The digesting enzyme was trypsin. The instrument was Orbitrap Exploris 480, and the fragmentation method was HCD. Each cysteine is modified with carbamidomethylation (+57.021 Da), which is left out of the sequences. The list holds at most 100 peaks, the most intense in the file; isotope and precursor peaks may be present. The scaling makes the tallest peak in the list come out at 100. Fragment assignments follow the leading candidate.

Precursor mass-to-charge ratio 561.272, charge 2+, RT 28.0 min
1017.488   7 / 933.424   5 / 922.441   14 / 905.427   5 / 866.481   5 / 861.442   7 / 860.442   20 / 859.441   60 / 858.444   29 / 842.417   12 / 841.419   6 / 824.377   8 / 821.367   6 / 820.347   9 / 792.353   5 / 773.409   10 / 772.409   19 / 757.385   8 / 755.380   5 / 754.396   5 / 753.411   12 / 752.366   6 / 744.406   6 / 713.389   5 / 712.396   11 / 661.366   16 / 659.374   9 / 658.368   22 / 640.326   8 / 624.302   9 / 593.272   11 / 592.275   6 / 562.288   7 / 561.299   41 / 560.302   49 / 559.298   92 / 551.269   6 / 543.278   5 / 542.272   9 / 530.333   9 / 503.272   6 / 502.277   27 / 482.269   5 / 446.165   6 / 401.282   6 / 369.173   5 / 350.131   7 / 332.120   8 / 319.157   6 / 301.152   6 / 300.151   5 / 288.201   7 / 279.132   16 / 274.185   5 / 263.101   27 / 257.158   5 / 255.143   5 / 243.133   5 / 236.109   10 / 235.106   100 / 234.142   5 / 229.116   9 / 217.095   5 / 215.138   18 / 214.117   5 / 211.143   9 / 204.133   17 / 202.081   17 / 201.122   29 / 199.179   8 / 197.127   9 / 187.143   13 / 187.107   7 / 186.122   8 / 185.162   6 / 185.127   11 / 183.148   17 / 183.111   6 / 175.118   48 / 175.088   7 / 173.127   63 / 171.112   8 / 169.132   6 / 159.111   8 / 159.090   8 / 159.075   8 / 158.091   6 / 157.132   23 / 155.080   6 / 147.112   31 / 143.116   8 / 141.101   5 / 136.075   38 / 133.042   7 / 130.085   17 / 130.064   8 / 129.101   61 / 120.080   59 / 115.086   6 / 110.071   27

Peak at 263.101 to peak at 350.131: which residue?
Observed difference: 87.030. Matching residue: serine (S). Residue mass: 87.032.

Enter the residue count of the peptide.
Its length is 10 residues.

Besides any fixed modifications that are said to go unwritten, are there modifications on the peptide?
No, none to report.

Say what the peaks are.
175.118 -> y1+; 274.185 -> y2+; 502.277 -> y4+; 559.298 -> y5+; 658.368 -> y6+; 772.409 -> y7+; 859.441 -> y8+; 263.101 -> b2+; 350.131 -> b3+; 158.091 -> y1-NH3+; 257.158 -> y2-NH3+; 542.272 -> y5-NH3+; 755.380 -> y7-NH3+; 842.417 -> y8-NH3+; 332.120 -> b3-H2O+; 446.165 -> b4-H2O+; 235.106 -> a2+; 120.080 -> imm F; 236.109 -> a2+ iso1; 543.278 -> y5-NH3+ iso1; 560.302 -> y5+ iso1; 659.374 -> y6+ iso1; 773.409 -> y7+ iso1; 860.442 -> y8+ iso1; 861.442 -> y8+ iso2

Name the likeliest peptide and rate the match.
DFSNVGPMVR
Estimated confidence: 0.99